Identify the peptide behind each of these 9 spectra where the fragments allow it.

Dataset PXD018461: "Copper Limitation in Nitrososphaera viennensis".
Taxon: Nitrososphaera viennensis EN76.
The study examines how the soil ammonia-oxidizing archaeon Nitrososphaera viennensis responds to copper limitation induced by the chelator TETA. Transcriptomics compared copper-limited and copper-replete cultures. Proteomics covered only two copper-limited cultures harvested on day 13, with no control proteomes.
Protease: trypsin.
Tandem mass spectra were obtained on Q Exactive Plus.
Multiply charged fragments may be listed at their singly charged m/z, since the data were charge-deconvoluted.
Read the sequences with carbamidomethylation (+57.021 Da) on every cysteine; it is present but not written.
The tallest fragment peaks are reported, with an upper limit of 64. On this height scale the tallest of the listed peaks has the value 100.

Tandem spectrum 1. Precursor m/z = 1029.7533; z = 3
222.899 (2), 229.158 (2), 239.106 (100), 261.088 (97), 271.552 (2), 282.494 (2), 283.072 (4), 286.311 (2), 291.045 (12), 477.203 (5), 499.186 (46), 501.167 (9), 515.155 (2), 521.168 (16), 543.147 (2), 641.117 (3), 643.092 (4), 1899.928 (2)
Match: unassigned
Precursor neutral mass: 3086.238 Da

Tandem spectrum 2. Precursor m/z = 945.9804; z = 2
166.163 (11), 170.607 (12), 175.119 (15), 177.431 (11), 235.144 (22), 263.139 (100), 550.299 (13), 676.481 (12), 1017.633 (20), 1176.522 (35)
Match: VYIAGEDAANLKAGDEVR
Reliability: 0.60
Other candidates: something unlisted 0.40
Precursor neutral mass: 1889.946 Da
Matched peaks:
166.163 11 ?
170.607 12 ?
175.119 15 y1
177.431 11 ?
235.144 22 a2
263.139 100 b2
550.299 13 ?
676.481 12 ?
1017.633 20 ?
1176.522 35 ?

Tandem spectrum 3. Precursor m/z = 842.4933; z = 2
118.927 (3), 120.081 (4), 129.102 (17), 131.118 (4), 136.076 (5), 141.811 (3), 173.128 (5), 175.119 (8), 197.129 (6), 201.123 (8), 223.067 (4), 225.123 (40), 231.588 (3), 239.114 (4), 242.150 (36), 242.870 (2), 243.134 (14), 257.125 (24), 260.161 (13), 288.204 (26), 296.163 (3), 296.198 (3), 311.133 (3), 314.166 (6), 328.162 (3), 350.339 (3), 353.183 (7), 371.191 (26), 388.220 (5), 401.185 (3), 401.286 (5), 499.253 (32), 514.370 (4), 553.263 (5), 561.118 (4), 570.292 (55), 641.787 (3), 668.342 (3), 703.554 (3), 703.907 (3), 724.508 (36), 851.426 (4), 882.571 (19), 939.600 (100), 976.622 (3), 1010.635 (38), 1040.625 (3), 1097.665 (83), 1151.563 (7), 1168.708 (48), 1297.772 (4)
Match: unknown
Precursor neutral mass: 1682.972 Da

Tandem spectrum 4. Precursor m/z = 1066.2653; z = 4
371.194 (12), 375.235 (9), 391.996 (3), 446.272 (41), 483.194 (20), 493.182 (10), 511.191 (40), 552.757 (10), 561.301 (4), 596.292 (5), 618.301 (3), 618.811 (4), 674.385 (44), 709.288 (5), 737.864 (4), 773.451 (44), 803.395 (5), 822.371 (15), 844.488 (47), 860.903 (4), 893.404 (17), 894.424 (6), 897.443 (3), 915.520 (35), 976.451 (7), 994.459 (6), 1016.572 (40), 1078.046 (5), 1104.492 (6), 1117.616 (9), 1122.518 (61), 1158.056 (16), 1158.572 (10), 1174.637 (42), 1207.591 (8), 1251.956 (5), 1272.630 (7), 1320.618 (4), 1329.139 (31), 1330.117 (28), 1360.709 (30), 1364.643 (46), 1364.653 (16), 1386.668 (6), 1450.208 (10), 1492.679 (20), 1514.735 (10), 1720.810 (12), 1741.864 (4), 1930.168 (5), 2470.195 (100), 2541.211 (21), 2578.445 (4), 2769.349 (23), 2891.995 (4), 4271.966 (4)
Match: GNDSHPTLATQLEQIDAGVCGLKDHEDWGTTAAVLDASLR
Reliability: 0.99
Elemental formula: C180H285N53O65S | Precursor neutral mass: 4261.032 Da
Matched peaks:
371.194 12 int(QLE)
375.235 9 y3
391.996 3 ?
446.272 41 y4
483.194 20 a5
493.182 10 b5-H2O
511.191 40 b5
552.757 10 b11-H2O++
561.301 4 y5
596.292 5 ?
618.301 3 b12++
618.811 4 ?
674.385 44 y6
709.288 5 b7
737.864 4 ?
773.451 44 y7
803.395 5 b15++
822.371 15 b8
844.488 47 y8
860.903 4 b16++
893.404 17 b9
894.424 6 ?
897.443 3 ?
915.520 35 y9
976.451 7 b10-H2O
994.459 6 b10
1016.572 40 y10
1078.046 5 y20++
1104.492 6 b11-H2O
1117.616 9 y11
1122.518 61 b11
1158.056 16 y21++
1158.572 10 ?
1174.637 42 y12
1207.591 8 y22++
1251.956 5 ?
1272.630 7 ?
1320.618 4 b25-H2O++
1329.139 31 y25++
1330.117 28 ?
1360.709 30 y13
1364.643 46 b13
1364.653 16 ?
1386.668 6 ?
1450.208 10 ?
1492.679 20 b14
1514.735 10 ?
1720.810 12 b16
1741.864 4 y16
1930.168 5 ?
2470.195 100 ?
2541.211 21 ?
2578.445 4 ?
2769.349 23 ?
2891.995 4 ?
4271.966 4 ?

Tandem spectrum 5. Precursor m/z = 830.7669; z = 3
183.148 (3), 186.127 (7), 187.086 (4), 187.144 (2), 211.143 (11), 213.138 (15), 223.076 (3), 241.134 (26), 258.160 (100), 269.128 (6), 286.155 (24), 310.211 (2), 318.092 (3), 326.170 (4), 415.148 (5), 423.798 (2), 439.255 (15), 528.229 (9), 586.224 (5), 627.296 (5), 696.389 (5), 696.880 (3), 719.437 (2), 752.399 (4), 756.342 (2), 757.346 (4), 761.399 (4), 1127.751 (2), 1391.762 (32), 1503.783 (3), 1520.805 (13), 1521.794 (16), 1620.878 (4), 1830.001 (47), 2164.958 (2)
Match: unknown
Precursor neutral mass: 2489.279 Da

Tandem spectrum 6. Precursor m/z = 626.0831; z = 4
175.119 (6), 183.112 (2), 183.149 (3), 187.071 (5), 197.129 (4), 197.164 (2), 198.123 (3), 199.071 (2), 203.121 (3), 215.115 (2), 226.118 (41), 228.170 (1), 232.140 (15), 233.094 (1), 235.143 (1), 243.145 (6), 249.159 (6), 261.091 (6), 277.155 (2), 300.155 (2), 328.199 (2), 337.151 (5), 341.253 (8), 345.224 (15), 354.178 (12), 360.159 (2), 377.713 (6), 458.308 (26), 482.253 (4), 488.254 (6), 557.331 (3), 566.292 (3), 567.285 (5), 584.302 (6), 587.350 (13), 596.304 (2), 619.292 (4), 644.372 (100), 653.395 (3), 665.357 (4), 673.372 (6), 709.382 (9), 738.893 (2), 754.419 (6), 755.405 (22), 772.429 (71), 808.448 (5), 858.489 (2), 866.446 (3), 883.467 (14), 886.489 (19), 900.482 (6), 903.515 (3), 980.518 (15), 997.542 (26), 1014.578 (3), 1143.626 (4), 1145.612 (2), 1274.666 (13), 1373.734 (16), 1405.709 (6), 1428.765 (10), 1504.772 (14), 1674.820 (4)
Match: KLTIDSNNGRFNGTPISNNIVAR
Reliability: 0.55
Other candidates: something unlisted 0.45
Precursor neutral mass: 2500.303 Da
Matched peaks:
175.119 6 y1
183.112 2 ?
183.149 3 ?
187.071 5 ?
197.129 4 ?
197.164 2 ?
198.123 3 ?
199.071 2 ?
203.121 3 ?
215.115 2 ?
226.118 41 ?
228.170 1 ?
232.140 15 ?
233.094 1 ?
235.143 1 ?
243.145 6 ?
249.159 6 ?
261.091 6 ?
277.155 2 ?
300.155 2 ?
328.199 2 y3-NH3
337.151 5 ?
341.253 8 ?
345.224 15 y3
354.178 12 ?
360.159 2 ?
377.713 6 ?
458.308 26 y4
482.253 4 ?
488.254 6 ?
557.331 3 ?
566.292 3 ?
567.285 5 ?
584.302 6 ?
587.350 13 ?
596.304 2 ?
619.292 4 ?
644.372 100 ?
653.395 3 ?
665.357 4 ?
673.372 6 ?
709.382 9 ?
738.893 2 ?
754.419 6 ?
755.405 22 ?
772.429 71 ?
808.448 5 ?
858.489 2 ?
866.446 3 ?
883.467 14 ?
886.489 19 ?
900.482 6 ?
903.515 3 ?
980.518 15 ?
997.542 26 ?
1014.578 3 ?
1143.626 4 ?
1145.612 2 ?
1274.666 13 ?
1373.734 16 ?
1405.709 6 ?
1428.765 10 ?
1504.772 14 ?
1674.820 4 ?

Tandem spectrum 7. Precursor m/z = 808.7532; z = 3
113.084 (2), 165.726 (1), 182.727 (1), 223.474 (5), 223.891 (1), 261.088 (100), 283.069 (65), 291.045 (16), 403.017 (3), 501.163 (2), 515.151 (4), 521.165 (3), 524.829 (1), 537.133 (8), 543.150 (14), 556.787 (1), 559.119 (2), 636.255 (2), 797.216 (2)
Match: no confident match
Precursor neutral mass: 2423.238 Da

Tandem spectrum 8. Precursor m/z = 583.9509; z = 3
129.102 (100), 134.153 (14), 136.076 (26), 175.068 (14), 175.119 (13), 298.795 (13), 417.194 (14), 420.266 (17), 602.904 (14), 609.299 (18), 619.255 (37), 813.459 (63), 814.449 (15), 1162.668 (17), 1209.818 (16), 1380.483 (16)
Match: MRESDLQEADRIMR
Reliability: 0.60
Other candidates: something unlisted 0.40
Precursor neutral mass: 1748.831 Da
Matched peaks:
129.102 100 ?
134.153 14 ?
136.076 26 ?
175.068 14 ?
175.119 13 y1
298.795 13 ?
417.194 14 b3
420.266 17 ?
602.904 14 ?
609.299 18 ?
619.255 37 b5
813.459 63 ?
814.449 15 ?
1162.668 17 ?
1209.818 16 ?
1380.483 16 ?

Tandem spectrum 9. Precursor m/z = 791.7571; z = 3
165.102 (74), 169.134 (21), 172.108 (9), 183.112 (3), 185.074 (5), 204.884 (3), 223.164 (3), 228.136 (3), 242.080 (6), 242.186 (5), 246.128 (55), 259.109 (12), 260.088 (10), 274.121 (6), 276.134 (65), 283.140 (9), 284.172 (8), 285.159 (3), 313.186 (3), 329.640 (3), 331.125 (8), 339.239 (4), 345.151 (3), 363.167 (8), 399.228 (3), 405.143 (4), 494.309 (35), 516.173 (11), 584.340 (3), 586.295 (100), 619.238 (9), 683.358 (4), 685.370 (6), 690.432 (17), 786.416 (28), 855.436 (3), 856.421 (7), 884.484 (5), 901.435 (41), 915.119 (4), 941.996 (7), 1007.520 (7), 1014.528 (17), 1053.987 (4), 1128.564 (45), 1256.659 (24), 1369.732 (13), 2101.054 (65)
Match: no confident match
Precursor neutral mass: 2372.249 Da